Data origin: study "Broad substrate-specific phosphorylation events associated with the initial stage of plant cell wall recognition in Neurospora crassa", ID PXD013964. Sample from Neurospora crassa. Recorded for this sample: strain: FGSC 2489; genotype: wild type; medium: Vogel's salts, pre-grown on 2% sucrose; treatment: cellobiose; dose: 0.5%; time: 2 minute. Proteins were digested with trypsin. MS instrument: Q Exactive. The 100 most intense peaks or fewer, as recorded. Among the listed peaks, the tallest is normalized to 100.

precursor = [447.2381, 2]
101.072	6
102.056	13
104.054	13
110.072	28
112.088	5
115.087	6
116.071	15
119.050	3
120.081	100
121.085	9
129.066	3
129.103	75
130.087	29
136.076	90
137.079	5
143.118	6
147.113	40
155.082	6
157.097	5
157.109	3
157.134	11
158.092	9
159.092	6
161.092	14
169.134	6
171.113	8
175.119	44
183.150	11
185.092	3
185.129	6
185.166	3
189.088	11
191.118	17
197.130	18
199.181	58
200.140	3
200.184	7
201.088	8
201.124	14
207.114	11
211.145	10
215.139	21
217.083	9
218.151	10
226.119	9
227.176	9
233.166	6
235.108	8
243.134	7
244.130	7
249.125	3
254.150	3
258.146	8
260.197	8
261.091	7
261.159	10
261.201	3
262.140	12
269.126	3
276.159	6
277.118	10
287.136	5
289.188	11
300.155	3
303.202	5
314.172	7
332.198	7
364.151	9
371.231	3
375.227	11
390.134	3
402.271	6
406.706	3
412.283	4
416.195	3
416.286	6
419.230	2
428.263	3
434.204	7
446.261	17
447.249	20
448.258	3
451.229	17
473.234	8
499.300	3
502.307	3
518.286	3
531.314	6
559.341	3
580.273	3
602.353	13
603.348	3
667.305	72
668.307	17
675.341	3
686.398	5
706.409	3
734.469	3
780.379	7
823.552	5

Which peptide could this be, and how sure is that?
LISEFER
Confidence in the match: very strong, 98%

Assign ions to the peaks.
imm(E) = 102.06; imm(R-NH3) = 112.09; imm(F) = 120.08; imm(F) iso1 = 121.09; y(1)-H2O = 157.11; y(1)-NH3 = 158.09; y(1) = 175.12; a(2) = 199.18; a(2) iso1 = 200.18; b(2) = 227.18; y(2)-NH3 = 287.14; internal SEF = 364.15; y(3)-NH3 = 434.20; y(3) = 451.23; y(4) = 580.27; y(5) = 667.31; y(5) iso1 = 668.31

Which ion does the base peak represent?
m/z 120.081 is labelled imm(F), which refers to the immonium ion of phenylalanine.

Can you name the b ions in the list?
b2.